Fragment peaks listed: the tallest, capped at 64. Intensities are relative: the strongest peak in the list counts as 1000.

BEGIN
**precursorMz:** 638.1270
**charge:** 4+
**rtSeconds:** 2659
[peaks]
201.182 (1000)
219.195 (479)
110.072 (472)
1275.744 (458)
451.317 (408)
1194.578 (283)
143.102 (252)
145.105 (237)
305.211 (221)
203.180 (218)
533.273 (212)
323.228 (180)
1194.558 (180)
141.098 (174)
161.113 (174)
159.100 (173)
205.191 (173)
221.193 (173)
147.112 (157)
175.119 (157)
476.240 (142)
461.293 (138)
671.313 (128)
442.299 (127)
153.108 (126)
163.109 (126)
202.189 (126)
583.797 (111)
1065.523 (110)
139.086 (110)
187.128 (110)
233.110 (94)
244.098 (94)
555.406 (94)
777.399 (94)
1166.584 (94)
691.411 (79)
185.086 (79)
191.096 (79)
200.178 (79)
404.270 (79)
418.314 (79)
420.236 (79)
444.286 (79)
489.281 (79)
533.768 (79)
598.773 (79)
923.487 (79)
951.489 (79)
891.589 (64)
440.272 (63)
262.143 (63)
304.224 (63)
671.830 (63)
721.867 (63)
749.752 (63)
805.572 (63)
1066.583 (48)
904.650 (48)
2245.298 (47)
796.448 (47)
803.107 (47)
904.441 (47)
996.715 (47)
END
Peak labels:
451.317 y1+ +K(itraq8)
996.715 y3+ +IK(itraq8)
555.406 y4++ +L
691.411 b3+ +(itraq8)-RTE
951.489 b5+ +ME
476.240 b5++
1065.523 b6+ +N
533.273 b6++
1194.578 b7+ +E
671.313 b8++ +F
777.399 b10++ +VL
1166.584 a7+
305.211 tag ion
Possible peptides:
- (itraq8)-RTEMENEFVLIK(itraq8)K(itraq8) (0.99)
Theoretical neutral mass: 2548.4815 Da; Error: -1.0 ppm; Explained intensity: 21%; Cleavages seen: 8 of 12; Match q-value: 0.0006; Taxon: Homo sapiens

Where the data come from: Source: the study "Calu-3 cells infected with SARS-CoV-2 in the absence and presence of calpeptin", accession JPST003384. Material from Homo sapiens was analysed. Recorded for this sample: strain: Calu-3; material: cells. Cleavage enzyme: trypsin. The mass spectrometer was TripleTOF 5600.